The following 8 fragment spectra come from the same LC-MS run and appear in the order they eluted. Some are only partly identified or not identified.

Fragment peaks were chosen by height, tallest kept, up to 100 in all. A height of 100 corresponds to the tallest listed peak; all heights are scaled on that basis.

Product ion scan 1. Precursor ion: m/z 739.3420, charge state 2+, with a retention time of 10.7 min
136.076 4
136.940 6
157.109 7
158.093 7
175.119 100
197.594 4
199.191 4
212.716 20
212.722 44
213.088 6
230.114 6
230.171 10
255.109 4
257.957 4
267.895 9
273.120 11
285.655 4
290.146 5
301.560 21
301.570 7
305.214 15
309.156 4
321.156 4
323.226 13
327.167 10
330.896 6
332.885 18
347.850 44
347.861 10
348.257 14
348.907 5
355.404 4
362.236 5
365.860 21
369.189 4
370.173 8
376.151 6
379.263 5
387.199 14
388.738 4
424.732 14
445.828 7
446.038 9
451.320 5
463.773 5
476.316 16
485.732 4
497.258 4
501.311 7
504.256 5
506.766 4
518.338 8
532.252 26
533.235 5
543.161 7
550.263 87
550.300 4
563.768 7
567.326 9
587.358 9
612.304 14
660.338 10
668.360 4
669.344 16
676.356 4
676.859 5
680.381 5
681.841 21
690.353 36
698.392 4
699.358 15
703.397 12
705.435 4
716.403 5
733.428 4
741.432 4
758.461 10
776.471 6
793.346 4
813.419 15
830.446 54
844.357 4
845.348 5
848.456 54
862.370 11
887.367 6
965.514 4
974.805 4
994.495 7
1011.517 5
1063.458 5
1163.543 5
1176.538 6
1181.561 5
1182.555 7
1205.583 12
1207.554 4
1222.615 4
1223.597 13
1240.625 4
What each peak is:
y1 175.12
y4 550.26
b5-H3PO4 830.45
parent-H3PO4^2+ 690.35
y4-H2O 532.25
cleaved tag 305.21
y3 387.20
b8-H3PO4 1205.58
y2-NH3 273.12
y7-H3PO4 862.37
b3-H3PO4 587.36
y3-NH3 370.17
b2 518.34
b2-NH3 501.31
y1-NH3 158.09
y1-H2O 157.11
DYP internal 376.15
y4-NH3 533.24
y2 290.15
b1 362.24
y3-H2O 369.19
b6-H3PO4^2+ 497.26
imm. Y 136.08
y6 793.35
Best candidate: [TMTpro]-GRS[Phospho]QDYPDR (0.99)
Modifications: a TMTpro tag on the N-terminus and phosphorylation on S3 | Calculated mass: 1476.6683 Da | Cleavages seen: 7 of 8 | Neutral mass: 1476.669 Da | Order taken from the database: Q4-D5

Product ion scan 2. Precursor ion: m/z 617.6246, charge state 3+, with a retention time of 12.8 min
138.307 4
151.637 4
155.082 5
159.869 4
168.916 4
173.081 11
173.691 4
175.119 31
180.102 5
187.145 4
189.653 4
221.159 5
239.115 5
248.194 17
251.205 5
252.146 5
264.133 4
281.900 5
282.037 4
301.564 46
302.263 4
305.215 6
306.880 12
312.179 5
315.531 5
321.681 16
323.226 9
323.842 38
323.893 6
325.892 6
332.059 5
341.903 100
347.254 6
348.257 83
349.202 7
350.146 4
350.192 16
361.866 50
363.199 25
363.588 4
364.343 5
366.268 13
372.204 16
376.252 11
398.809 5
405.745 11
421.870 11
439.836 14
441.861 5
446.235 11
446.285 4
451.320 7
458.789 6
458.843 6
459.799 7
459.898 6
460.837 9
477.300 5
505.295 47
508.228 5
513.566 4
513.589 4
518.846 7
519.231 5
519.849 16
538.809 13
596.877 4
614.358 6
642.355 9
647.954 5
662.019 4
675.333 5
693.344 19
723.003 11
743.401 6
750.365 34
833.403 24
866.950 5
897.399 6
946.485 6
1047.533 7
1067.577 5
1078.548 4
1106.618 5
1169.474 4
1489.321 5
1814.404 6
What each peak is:
a1 348.26
b2 505.30
y8-H3PO4 750.37
y1 175.12
b4-H2O^2+ 363.20
y7-H3PO4 693.34
b3^2+ 321.68
b4^2+ 372.20
b1 376.25
b3 642.36
cleaved tag 305.22
a3 614.36
b4 743.40
y9-H3PO4 897.40
a2 477.30
y2 312.18
Best candidate: [TMTpro]-AEHTLM[Oxidation]GPGGS[Phospho]THR (0.65); [TMTpro]-AEHTLM[Oxidation]GPGGST[Phospho]HR (0.30)
The fragments leave the site open.
Neutral mass: 1849.852 Da

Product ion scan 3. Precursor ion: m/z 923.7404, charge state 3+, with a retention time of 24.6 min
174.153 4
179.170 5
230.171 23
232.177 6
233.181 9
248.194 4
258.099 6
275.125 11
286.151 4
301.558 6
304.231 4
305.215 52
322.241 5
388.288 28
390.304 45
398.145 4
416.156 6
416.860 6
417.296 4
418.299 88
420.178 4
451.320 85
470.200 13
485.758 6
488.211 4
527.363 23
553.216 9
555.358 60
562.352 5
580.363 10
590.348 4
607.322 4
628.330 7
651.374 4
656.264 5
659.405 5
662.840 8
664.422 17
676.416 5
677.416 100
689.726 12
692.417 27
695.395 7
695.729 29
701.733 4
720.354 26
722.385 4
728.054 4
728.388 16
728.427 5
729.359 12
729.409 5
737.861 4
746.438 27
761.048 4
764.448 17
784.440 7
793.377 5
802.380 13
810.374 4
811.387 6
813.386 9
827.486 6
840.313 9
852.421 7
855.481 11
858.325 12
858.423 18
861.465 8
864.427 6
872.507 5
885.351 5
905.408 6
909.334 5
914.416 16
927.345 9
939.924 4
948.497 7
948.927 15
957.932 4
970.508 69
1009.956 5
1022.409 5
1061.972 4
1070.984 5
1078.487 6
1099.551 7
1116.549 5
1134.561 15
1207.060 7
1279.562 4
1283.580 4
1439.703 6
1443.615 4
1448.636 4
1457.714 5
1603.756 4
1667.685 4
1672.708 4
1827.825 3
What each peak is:
y3 677.42
b1 418.30
y1 451.32
b5 970.51
b2 555.36
cleaved tag 305.22
a1 390.30
y4-H3PO4 746.44
b3 692.42
b9-H3PO4^2+ 720.35
a2 527.36
a3 664.42
b13-H3PO4^2+ 914.42
y8-H3PO4 1134.56
b4 855.48
HH internal 275.13
y2 580.36
HHYD internal 553.22
b11-H3PO4^2+ 813.39
b8-H3PO4^2+ 662.84
y5-H3PO4 861.47
b6 1099.55
b7^2+ 628.33
y6-H3PO4 948.50
b5^2+ 485.76
HYD internal 416.16
a4 827.49
b9-H3PO4 1439.70
y2-H2O 562.35
y3-H2O 659.41
ER internal 286.15
b13-H3PO4 1827.83
Best candidate: [TMTpro]-LHHYDERS[Phospho]DGESDS[Phospho]PEK[TMTpro] (0.98)
Modifications: a TMTpro tag on the N-terminus, phosphorylation on S8, phosphorylation on S14 and a TMTpro tag on K17 | Calculated mass: 2768.1977 Da | Cleavages seen: 10 of 16 | Neutral mass: 2768.199 Da | Order taken from the database: S8-S14

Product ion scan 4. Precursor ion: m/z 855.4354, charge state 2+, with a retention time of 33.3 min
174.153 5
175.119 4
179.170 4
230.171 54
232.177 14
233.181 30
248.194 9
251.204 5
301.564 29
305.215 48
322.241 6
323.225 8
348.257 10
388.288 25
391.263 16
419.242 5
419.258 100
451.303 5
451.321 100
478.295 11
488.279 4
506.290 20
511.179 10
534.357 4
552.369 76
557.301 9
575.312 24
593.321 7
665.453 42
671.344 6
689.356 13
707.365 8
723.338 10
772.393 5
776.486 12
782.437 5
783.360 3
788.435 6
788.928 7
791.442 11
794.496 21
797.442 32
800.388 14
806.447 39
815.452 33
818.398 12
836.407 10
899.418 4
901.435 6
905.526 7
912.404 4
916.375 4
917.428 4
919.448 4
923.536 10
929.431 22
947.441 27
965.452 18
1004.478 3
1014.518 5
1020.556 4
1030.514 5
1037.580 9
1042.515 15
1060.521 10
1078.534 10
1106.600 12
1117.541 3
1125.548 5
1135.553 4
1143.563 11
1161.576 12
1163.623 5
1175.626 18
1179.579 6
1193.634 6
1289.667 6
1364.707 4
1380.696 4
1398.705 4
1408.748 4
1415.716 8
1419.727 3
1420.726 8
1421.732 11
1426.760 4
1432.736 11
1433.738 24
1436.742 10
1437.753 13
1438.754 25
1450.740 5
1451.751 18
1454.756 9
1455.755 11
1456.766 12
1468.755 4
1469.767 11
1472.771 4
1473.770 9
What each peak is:
b1 419.26
y1 451.32
y2 552.37
cleaved tag 305.22
y3 665.45
parent-H3PO4^2+ 806.45
b6-H3PO4 947.44
b3-H3PO4 575.31
y4 794.50
b2 506.29
a1 391.26
b4-H3PO4 689.36
b8-H3PO4 1161.58
b5-H3PO4 818.40
y7-H3PO4 1106.60
y4-H2O 776.49
a2 478.30
y5 923.54
b7-H3PO4 1060.52
y6 1037.58
y5-H2O 905.53
y8-H3PO4 1193.63
b2-H2O 488.28
y6-NH3 1020.56
b5 916.38
y2-H2O 534.36
Best candidate: [TMTpro]-NSS[Phospho]NEELTK[TMTpro] (0.99)
Modifications: a TMTpro tag on the N-terminus, phosphorylation on S3 and a TMTpro tag on K9 | Calculated mass: 1708.8530 Da | Cleavages seen: 8 of 8 | Neutral mass: 1708.856 Da | Order taken from the database: none

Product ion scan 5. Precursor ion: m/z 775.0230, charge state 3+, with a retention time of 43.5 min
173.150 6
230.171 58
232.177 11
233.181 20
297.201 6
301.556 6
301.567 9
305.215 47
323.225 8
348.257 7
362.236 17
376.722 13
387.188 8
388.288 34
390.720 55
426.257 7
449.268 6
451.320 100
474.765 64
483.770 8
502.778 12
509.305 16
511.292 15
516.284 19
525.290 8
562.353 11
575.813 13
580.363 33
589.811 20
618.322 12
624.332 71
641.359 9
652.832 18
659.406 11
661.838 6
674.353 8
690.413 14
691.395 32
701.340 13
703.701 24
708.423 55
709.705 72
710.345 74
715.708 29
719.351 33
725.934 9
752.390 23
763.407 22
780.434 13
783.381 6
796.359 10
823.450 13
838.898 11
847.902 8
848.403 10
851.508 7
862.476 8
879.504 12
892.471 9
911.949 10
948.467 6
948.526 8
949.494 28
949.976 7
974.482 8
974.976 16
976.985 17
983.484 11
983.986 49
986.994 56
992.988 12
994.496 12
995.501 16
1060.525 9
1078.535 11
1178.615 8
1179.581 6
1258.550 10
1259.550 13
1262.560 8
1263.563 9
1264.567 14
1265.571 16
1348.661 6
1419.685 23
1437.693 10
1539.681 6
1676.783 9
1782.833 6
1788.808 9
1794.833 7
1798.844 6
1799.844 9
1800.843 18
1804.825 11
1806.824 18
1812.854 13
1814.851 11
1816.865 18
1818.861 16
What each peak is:
y1 451.32
b3 624.33
b6-H3PO4^2+ 474.77
b4^2+ 390.72
y3 708.42
cleaved tag 305.22
y2 580.36
y3-NH3 691.40
y6-H3PO4 949.49
b4-NH3 763.41
b8-H3PO4^2+ 589.81
b1 362.24
b2 509.31
y3-H2O 690.41
y4 823.45
b4 780.43
b9-H3PO4^2+ 618.32
b5 879.50
y2-H2O 562.35
y7-H3PO4 1078.54
y5-H3PO4 892.47
b6-H3PO4 948.53
b7-H3PO4^2+ 525.29
b8-H3PO4 1178.62
b5-NH3 862.48
a5 851.51
y8-H3PO4 1179.58
Best candidate: [TMTpro]-GFDRVS[Phospho]TEGS[Phospho]DQEK[TMTpro] (0.90); [TMTpro]-GFDRVST[Phospho]EGS[Phospho]DQEK[TMTpro] (0.10)
The fragments leave the site open.
Modifications: a TMTpro tag on the N-terminus, phosphorylation on S6, phosphorylation on S10 and a TMTpro tag on K14 | Calculated mass: 2322.0427 Da | Cleavages seen: 9 of 13 | Neutral mass: 2322.047 Da | Order taken from the database: S6-S10

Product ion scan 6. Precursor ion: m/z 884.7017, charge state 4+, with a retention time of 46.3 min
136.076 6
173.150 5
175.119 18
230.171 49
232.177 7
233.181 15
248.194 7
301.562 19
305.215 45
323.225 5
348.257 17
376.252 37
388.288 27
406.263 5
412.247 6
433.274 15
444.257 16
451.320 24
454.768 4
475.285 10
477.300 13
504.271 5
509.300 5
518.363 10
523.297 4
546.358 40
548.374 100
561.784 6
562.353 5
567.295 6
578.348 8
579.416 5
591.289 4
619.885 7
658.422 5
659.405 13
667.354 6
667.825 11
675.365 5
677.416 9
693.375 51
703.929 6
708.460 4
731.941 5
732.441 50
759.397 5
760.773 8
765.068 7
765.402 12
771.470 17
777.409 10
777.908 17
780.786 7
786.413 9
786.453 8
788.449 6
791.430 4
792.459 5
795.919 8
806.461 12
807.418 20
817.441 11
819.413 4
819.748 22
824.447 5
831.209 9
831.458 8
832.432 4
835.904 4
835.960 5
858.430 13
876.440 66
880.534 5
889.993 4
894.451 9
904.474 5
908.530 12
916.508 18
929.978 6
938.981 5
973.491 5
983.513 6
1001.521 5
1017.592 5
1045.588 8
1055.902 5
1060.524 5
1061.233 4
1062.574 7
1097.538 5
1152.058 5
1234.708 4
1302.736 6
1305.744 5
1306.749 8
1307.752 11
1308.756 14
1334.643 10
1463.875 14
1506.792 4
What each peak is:
y2 548.37
b6-H3PO4 876.44
b4 693.38
y8^2+ 732.44
cleaved tag 305.22
b1 376.25
y1 451.32
b5 807.42
a1 348.26
y8 1463.88
b2 477.30
y3-H2O 659.41
y4 806.46
y3 677.42
b3 578.35
y5^2+ 619.89
y4-H2O 788.45
y7^2+ 703.93
b7-H3PO4 973.49
b4-H2O 675.37
GPAK[TMTpro] internal 658.42
b8-H3PO4 1060.52
y11^2+ 889.99
Best candidate: [TMTpro]-ATTDNS[Phospho]PSS[Phospho]K[TMTpro]AEDGPAK[TMTpro]EEPK[TMTpro] (0.55); [TMTpro]-ATTDNSPS[Phospho]S[Phospho]K[TMTpro]AEDGPAK[TMTpro]EEPK[TMTpro] (0.25); [TMTpro]-ATTDNS[Phospho]PS[Phospho]SK[TMTpro]AEDGPAK[TMTpro]EEPK[TMTpro] (0.15)
The fragments leave the site open.
Neutral mass: 3534.778 Da

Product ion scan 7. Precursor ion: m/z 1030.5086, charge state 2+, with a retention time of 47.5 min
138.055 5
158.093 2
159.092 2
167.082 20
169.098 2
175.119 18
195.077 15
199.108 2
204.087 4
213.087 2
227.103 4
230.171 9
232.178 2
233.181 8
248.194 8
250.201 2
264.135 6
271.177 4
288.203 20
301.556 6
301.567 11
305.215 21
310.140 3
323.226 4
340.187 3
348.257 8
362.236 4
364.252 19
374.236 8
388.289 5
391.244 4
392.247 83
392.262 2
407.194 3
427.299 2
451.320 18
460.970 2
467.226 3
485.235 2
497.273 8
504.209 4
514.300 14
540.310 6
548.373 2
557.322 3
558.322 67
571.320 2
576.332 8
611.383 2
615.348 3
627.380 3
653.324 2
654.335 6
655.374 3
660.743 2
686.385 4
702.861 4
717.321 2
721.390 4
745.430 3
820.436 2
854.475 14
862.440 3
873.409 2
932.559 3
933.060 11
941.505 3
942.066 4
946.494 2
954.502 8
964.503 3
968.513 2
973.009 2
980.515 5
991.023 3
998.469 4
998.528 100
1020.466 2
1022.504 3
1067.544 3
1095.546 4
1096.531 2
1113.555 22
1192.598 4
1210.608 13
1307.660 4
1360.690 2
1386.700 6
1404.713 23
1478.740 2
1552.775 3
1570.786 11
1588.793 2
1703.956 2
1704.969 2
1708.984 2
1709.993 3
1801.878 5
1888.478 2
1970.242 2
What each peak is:
y10 998.53
b1 392.25
b3-H3PO4 558.32
y14 1404.71
y11 1113.56
cleaved tag 305.22
y2 288.20
a1 364.25
y1 175.12
y4 514.30
y8 854.48
y12 1210.61
y16-H3PO4 1570.79
y4-NH3 497.27
y13^2+ 654.34
y14-H2O 1386.70
y10-H2O 980.52
y2-NH3 271.18
y12-H2O 1192.60
y13 1307.66
PE internal 227.10
y14^2+ 702.86
y11-H2O 1095.55
y6 686.39
PEI internal 340.19
b4-H3PO4 655.37
PPD internal 310.14
PPPD internal 407.19
b7-H3PO4 964.50
y5 615.35
y9 941.51
y1-NH3 158.09
y11-NH3 1096.53
PD internal 213.09
PA internal 169.10
TP internal 199.11
Best candidate: [TMTpro]-SPS[Phospho]PPPDGSPAATPEIR (0.98)
Modifications: a TMTpro tag on the N-terminus and phosphorylation on S3 | Calculated mass: 2058.9948 Da | Cleavages seen: 13 of 16 | Neutral mass: 2059.003 Da | Order taken from the database: P2-S3, P10-A11, P14-E15

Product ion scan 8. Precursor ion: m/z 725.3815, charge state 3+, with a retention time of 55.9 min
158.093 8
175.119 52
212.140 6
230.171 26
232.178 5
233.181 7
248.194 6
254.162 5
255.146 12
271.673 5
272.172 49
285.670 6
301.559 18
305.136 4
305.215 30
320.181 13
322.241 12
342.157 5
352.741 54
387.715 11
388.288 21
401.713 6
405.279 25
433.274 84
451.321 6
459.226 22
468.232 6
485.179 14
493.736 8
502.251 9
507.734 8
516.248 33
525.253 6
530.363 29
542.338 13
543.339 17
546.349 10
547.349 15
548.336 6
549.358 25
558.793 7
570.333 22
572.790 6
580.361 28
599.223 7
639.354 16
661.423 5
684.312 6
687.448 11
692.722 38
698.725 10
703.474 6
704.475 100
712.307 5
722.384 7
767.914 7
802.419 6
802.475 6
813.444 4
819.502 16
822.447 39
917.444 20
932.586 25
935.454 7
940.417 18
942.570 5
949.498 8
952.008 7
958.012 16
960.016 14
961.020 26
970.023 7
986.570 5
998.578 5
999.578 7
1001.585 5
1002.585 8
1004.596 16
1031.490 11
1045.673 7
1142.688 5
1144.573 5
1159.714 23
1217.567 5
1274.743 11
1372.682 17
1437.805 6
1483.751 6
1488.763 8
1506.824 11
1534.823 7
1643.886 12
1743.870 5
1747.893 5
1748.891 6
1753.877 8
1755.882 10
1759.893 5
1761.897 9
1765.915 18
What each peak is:
y3 704.48
b1 433.27
y3^2+ 352.74
y1 175.12
y2 272.17
y11-H3PO4^2+ 822.45
parent-H3PO4^3+ 692.72
b6-H3PO4^2+ 516.25
cleaved tag 305.22
K[TMTpro]P internal 530.36
y7^2+ 580.36
y5 932.59
a1 405.28
y7 1159.71
b5-H3PO4^2+ 459.23
b2 570.33
b5-H3PO4 917.44
b9-H3PO4 1372.68
y4 819.50
b3-H3PO4 639.35
b3-H3PO4^2+ 320.18
a2 542.34
y11-H3PO4 1643.89
y2-NH3 255.15
y10-H3PO4 1506.82
y3-NH3 687.45
y8 1274.74
b6-H3PO4 1031.49
y1-NH3 158.09
y6 1045.67
b4-H3PO4 802.42
y4-NH3 802.48
y9 1437.81
DK[TMTpro] internal 548.34
b2^2+ 285.67
b4-H3PO4^2+ 401.71
b7-H3PO4^2+ 572.79
b7-H3PO4 1144.57
LDK[TMTpro] internal 661.42
y7-NH3 1142.69
y2-H2O 254.16
Best candidate: [TMTpro]-QHS[Phospho]YDNILDK[TMTpro]PR (0.99)
Modifications: a TMTpro tag on the N-terminus, phosphorylation on S3 and a TMTpro tag on K10 | Calculated mass: 2173.1178 Da | Cleavages seen: 11 of 11 | Neutral mass: 2173.123 Da | Order taken from the database: none

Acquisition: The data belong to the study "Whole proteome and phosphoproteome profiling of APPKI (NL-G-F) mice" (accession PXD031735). Origin (species): Mus musculus. Conditions of this sample: material: brain. Proteins were cut into peptides with trypsin. Tandem mass spectra were obtained on Q Exactive HF by means of HCD fragmentation.